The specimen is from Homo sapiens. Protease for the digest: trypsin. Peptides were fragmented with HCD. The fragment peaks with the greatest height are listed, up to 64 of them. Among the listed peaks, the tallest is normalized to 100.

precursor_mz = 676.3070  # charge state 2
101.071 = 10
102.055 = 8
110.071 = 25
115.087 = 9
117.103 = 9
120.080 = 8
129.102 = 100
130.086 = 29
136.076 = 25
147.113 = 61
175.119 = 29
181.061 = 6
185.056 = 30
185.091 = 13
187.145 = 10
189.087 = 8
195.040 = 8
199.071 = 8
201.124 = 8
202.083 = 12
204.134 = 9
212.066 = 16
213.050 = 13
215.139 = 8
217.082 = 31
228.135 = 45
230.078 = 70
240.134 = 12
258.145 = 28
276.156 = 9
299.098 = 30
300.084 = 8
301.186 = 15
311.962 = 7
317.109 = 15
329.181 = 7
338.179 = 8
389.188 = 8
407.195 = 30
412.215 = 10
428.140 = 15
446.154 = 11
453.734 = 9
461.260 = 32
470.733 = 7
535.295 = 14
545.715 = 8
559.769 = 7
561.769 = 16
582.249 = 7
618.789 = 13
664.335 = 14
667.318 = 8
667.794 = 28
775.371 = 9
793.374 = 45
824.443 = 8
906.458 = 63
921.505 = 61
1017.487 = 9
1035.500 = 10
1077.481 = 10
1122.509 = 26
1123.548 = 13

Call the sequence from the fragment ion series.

The precursor sits at m/z 676.3070 with charge 2+, so the neutral mass is 1350.599 Da.

y fragments, read from the C-terminus, starting with one water and one proton (19.018):
y1 147.113: +128.095 = K
y2 276.156: +129.043 = E
y3 407.195: +131.039 = M
y4 535.295: +128.100 = K
y5 664.335: +129.040 = E
y6 793.374: +129.039 = E
y7 906.458: +113.084 = L/I
y8 1035.500: +129.042 = E
Taking the last y ion from MH+ leaves 316.11 = residues left unassigned

Starting from a proton (1.007), the b series reads from the N-terminus:
b2 230.078: +229.071 = a mass that would fit D + N
b3 317.109: +87.031 = S
b4 446.154: +129.045 = E

These steps get as far as (229.071 Da)SELEEKMEK, leaving the gaps open. Each L may be isoleucine.

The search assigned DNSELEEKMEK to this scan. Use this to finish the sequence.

Gap 229.071 -> DN (229.070)
Its calculated mass is 1350.597 Da, and the precursor gives 1350.599.

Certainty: confident
Peak assignments:
- 102.06: imm E
- 129.10: y1-H2O
- 130.09: y1-NH3
- 147.11: y1
- 189.09: int. SE-CO
- 199.07: int. SE-H2O
- 202.08: a2
- 212.07: b2-H2O
- 213.05: b2-NH3
- 217.08: int. SE
- 230.08: b2
- 258.15: y2-H2O
- 276.16: y2
- 299.10: b3-H2O
- 300.08: b3-NH3
- 317.11: b3
- 389.19: y3-H2O
- 407.20: y3
- 428.14: b4-H2O
- 446.15: b4
- 453.73: y7++
- 535.30: y4
- 561.77: y9++
- 618.79: y10++
- 664.34: y5
- 667.79: parent-NH3++
- 775.37: y6-H2O
- 793.37: y6
- 906.46: y7
- 1017.49: y8-H2O
- 1035.50: y8